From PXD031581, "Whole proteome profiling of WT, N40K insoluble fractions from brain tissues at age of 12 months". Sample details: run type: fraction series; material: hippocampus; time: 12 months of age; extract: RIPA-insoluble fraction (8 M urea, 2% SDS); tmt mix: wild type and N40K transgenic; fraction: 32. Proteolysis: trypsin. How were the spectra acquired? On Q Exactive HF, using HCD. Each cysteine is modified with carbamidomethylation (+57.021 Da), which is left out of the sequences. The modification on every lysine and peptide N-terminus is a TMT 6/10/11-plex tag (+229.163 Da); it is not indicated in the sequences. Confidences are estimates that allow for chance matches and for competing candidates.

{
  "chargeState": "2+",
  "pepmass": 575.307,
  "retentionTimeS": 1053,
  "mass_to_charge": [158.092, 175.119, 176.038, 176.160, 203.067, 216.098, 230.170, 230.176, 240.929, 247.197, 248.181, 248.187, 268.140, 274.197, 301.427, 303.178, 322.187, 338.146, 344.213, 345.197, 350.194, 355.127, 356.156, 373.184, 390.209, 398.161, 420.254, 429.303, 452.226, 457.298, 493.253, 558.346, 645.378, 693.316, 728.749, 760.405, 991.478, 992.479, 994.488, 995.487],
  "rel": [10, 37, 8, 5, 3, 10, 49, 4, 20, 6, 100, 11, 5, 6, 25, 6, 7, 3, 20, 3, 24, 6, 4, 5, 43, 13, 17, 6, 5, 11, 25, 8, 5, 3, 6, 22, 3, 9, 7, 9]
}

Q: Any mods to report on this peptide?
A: None.

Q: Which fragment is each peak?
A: y1-NH3 (158.092) | y1 (175.119) | intact tag (230.170) | y2 (303.178) | b1 (344.213) | y3-NH3 (373.184) | y3 (390.209) | a2 (429.303) | b2 (457.298) | b3 (558.346) | b4 (645.378) | y6 (693.316) | b5 (760.405)

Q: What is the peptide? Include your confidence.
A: NLTSDSQR
Confidence in the match: firm

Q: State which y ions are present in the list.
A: y1, y2, y3 and y6.

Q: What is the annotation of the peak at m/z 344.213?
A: The identity of the m/z 344.213 peak is b1: the first residue (N), charge 1+.

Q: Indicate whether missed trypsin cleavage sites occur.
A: There are none.

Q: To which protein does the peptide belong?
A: Intraflagellar transport protein 74 homolog (Ift74, Q8BKE9), residues 441 to 448.